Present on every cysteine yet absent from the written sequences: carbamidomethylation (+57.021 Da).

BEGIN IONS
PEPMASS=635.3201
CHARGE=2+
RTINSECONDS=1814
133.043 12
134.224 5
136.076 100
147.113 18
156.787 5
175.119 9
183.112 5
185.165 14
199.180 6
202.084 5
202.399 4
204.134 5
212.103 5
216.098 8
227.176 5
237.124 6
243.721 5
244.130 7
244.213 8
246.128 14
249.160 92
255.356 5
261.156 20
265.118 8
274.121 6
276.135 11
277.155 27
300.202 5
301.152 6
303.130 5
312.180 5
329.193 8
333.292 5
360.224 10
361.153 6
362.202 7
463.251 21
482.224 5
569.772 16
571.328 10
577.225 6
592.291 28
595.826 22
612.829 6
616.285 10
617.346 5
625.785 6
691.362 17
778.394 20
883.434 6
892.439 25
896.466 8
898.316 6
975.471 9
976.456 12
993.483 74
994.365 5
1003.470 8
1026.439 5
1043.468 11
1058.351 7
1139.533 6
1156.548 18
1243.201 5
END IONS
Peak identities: 136.076 -> imm Y, 147.113 -> y1, 202.084 -> int. NS, 216.098 -> int. TN, 237.124 -> int. YT-CO, 244.130 -> y2-NH3, 249.160 -> a2, 261.156 -> y2, 265.118 -> int. YT, 277.155 -> b2, 301.152 -> int. NSV, 303.130 -> int. TNS, 362.202 -> y3, 463.251 -> y4, 569.772 -> y10-H2O++, 592.291 -> y5, 691.362 -> y6, 778.394 -> y7, 892.439 -> y8, 975.471 -> y9-H2O, 976.456 -> y9-NH3, 993.483 -> y9, 1156.548 -> y10
Leading candidate: IYTNSVETTNK
How sure: very strong, 99%
Runners-up: none
Theoretical neutral mass: 1268.6248 Da
Share of listed intensity explained: 65%
Backbone bonds with an ion: 10 of 10
Protein: Variant sh3 domain containing protein (EHI_110690, C4LUB6)
Position in protein: 184-194
Neutral mass: 1268.626 Da
Order not shown by the fragments: none

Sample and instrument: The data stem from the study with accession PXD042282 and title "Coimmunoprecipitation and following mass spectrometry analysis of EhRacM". This sample is of Entamoeba histolytica HM-1:IMSS origin. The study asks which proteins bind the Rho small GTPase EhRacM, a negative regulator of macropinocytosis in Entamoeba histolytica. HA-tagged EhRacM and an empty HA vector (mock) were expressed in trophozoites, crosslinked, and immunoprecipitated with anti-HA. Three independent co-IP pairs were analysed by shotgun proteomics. Experimental condition: strain: HM-1:IMSS; material: trophozoites; genotype: empty vector (pEhEx-HA mock); treatment: DSP crosslinking; medium: BIS medium; extract: anti-HA co-immunoprecipitation eluate. Proteins were proteolysed with trypsin. The data come from Orbitrap Fusion Lumos.